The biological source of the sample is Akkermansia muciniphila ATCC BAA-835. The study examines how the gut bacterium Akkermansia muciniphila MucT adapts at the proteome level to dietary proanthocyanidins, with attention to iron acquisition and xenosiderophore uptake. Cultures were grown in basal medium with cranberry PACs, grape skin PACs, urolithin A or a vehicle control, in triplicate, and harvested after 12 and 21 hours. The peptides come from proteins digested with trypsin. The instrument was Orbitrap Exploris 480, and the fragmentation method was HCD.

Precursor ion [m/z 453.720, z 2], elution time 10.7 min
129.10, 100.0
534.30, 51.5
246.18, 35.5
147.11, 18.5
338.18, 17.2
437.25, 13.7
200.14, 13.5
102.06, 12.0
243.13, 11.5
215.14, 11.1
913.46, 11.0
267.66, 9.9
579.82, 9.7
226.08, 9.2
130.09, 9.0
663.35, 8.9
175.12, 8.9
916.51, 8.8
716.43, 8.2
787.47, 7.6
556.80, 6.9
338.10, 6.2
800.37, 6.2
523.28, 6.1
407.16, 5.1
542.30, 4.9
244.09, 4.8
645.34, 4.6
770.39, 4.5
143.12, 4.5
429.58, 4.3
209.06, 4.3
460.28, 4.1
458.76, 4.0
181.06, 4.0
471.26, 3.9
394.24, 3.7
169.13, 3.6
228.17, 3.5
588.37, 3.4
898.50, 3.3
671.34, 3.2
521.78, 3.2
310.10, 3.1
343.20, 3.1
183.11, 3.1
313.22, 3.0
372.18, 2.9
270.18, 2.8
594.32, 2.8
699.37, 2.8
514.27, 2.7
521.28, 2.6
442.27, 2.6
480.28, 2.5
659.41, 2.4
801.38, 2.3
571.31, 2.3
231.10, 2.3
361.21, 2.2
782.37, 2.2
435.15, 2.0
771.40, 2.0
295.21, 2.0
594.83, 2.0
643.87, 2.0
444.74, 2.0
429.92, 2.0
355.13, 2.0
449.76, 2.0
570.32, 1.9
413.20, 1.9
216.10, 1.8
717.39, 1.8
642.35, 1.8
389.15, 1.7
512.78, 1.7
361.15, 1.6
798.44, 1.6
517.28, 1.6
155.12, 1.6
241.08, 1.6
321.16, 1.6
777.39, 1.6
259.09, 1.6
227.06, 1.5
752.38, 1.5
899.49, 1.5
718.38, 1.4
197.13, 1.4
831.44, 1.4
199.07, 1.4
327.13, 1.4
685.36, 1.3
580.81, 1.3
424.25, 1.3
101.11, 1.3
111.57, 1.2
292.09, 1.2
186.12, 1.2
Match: ENEPVYR
Chance of being right: 99%
PTMs: none
Formula: C39H59N11O14
Share of listed intensity explained: 26%
Backbone bonds with an ion: 6 of 6
Source protein: Multifunctional fusion protein (msrB, B2UQK3)
Residues: 215-221
Measured neutral mass: 905.425 Da
Residues whose order the peaks leave open: none
Peak labels: a_1+ 102.06, y_1+ 175.12, a_2+ 216.10, b_2-H2O+ 226.08, b_2-NH3+ 227.06, b_2+ 244.09, y_4++ 267.66, y_2-NH3+ 321.16, y_2+ 338.18, b_3-H2O+ 355.13, y_3+ 437.25, y_4-NH3+ 517.28, y_4+ 534.30, y_5-H2O+ 645.34, y_5+ 663.35, y_6+ 777.39
Probable second peptide in the scan: AKLEEAGAKVDVK [z=3] - y_1+ 147.11, b_2+ 200.14, y_2+ 246.18, b_3+ 313.22, y_3+ 361.21, b_4+ 442.27, y_4+ 460.28, b_5+ 571.31, y_5+ 588.37, b_6+ 642.35, y_6+ 659.41, b_7+ 699.37, y_7+ 716.43, y_8+ 787.47, b_9+ 898.50, y_9+ 916.51